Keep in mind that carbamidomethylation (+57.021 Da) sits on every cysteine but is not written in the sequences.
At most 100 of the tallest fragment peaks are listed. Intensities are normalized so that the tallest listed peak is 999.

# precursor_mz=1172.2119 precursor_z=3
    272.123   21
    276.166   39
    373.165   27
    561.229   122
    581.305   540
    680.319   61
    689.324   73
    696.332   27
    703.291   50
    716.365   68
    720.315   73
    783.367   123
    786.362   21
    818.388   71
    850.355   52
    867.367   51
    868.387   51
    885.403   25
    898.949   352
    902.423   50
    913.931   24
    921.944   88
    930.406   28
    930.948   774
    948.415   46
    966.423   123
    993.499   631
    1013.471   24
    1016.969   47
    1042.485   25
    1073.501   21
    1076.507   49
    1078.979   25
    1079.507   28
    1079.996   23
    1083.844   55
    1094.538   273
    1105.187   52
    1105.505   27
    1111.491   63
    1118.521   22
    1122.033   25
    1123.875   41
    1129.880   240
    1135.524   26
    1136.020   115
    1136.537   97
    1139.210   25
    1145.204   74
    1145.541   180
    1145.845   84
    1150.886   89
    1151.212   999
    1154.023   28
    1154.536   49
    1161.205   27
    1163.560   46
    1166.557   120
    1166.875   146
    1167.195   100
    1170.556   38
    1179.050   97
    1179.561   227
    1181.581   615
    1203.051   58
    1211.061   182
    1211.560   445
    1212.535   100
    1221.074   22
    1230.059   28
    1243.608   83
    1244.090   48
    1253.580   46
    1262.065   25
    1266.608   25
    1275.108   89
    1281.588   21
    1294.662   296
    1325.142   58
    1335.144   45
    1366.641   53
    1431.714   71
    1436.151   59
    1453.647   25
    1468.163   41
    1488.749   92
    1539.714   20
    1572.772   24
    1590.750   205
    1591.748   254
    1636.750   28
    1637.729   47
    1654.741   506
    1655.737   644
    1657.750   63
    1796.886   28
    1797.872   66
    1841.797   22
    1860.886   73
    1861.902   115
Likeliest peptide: TTSTSNQM(ox)VKPYQGDPQM(ox)GHLSTPISDSAFTR (confidence 99%)
Modified residues: oxidation on M8 and oxidation on M18 | Molecular formula: C147H232N42O54S2 | Calculated monoisotopic mass: 3513.6140 Da | Precursor mass error: -0.1 ppm | Intensity explained: 65% | Observed mass: 3513.614 Da | Order not fixed by the main ion series: T1-Q7, M8-V9, K10-Q13, P16-Q17, P24-I25, S28-F30, T31-R32
Marked peaks:
* 272.123 = b3-H2O
* 276.166 = y2
* 373.165 = b4-H2O
* 561.229 = PYQGD internal
* 581.305 = y5
* 680.319 = PQM(ox)GHL internal
* 696.332 = y6
* 703.291 = b7-NH3
* 716.365 = y13++
* 720.315 = b7
* 783.367 = y7
* 818.388 = y15++
* 898.949 = y17-CH4SO++
* 902.423 = b9-CH4SO
* 921.944 = y17-H2O++
* 930.948 = y17++
* 948.415 = b9-H2O
* 966.423 = b9
* 993.499 = y9
* 1016.969 = y19++
* 1076.507 = b10-H2O
* 1094.538 = y10
* 1150.886 = p-CH4SO+++
* 1154.023 = y21-NH3++
* 1163.560 = y11-H2O
* 1166.557 = p-NH3+++
* 1181.581 = y11
* 1211.061 = b22++
* 1211.560 = b22++ iso1
* 1266.608 = y23-NH3++
* 1275.108 = y23++
* 1294.662 = y12
* 1366.641 = b25++
* 1431.714 = y13
* 1488.749 = y14
* 1539.714 = b14
* 1590.750 = b15-CH4SO
* 1591.748 = b15-CH4SO iso1
* 1636.750 = b15-H2O
* 1637.729 = b15-NH3
* 1654.741 = b15
* 1655.737 = b15 iso1
* 1796.886 = y17-CH4SO
* 1860.886 = y17
* 1861.902 = y17 iso1

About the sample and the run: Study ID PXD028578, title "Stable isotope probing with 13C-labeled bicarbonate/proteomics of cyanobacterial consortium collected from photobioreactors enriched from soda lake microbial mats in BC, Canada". The sample comes from Phormidium sp. OSCR. Recorded for this sample: material: cell pellet; treatment: 13C-bicarbonate (2% 13C); setting: stirred photobioreactor, 16:8 h light:dark. Digestion protease: trypsin. The peptide ions were fragmented by HCD; the mass spectrometer was Q Exactive.